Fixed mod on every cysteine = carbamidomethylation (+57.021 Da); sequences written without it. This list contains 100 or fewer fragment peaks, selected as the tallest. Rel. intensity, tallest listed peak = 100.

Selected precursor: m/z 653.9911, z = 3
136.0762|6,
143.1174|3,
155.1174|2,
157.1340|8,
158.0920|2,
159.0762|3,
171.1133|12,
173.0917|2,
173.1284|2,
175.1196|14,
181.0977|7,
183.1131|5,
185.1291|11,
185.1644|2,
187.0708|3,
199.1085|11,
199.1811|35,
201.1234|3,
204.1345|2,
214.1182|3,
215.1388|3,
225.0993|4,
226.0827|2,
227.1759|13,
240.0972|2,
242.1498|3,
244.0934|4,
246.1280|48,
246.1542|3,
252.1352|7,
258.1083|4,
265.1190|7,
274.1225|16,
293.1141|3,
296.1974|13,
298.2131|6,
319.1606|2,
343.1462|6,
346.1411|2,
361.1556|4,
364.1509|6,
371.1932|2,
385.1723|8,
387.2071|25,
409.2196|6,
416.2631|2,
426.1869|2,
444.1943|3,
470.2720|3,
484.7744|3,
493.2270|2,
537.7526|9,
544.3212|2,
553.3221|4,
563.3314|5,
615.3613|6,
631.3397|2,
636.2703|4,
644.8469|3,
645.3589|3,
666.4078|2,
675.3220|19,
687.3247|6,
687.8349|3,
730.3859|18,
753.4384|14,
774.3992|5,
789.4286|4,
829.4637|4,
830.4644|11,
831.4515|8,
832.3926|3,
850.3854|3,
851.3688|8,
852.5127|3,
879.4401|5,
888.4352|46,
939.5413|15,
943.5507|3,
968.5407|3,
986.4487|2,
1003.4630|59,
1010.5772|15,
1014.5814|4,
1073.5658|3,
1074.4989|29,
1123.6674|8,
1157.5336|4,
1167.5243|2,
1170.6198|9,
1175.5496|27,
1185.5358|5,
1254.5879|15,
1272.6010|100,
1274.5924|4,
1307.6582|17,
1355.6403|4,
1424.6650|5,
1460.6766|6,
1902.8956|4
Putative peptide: LICISTPTAN[Deamidated]GGVHEYAR (confidence 0.99)
Molecular formula: C84H134N24O28S; Calculated mass: 1958.9520 Da; Intensity explained: 66%; Bonds covered: 13 of 17; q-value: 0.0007; Protein's organism: Streptomyces rimosus; Precursor neutral mass: 1958.951 Da; Residues whose order the peaks leave open: G11-V13, H14-E15
Annotation: 136.08 is Imm-Y, 158.09 is y1-NH3, 159.08 is int AN[Deamidated]-CO, 171.11 is int TP-CO, 173.09 is int TA, 173.13 is int IS-CO, 175.12 is y1, 181.10 is int TP-H2O, 183.11 is int IS-H2O, 187.07 is int AN[Deamidated], 199.11 is int TP, 199.18 is a2, 201.12 is int IS, 214.12 is int GGV, 227.18 is b2, 244.09 is int AN[Deamidated]G, 246.13 is int IC-CO, 246.15 is y2, 265.12 is int EY-CO, 274.12 is int IC, 293.11 is int EY, 343.15 is int CIS-H2O, 346.14 is int EYA-H2O, 361.16 is int CIS, 364.15 is int EYA, 371.19 is int TPTA, 385.17 is int PTAN[Deamidated], 387.21 is b3, 409.22 is y3, 493.23 is y9-H2O++, 537.75 is y10++, 675.32 is y5, 687.32 is y13++, 888.44 is y8, 1003.46 is y9, 1074.50 is y10, 1157.53 is y11-H2O, 1175.55 is y11, 1254.59 is y12-H2O, 1272.60 is y12, 1355.64 is y13-H2O, 1460.68 is y14

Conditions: Organism(s): Streptomyces rimosus subsp. rimosus. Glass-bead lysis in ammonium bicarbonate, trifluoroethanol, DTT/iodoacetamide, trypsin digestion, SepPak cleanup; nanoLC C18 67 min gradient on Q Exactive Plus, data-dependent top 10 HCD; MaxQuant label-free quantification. The sample: material: cells. Protease: trypsin. Fragment m/z values are singly charged equivalents where a charge could be assigned, and as recorded otherwise.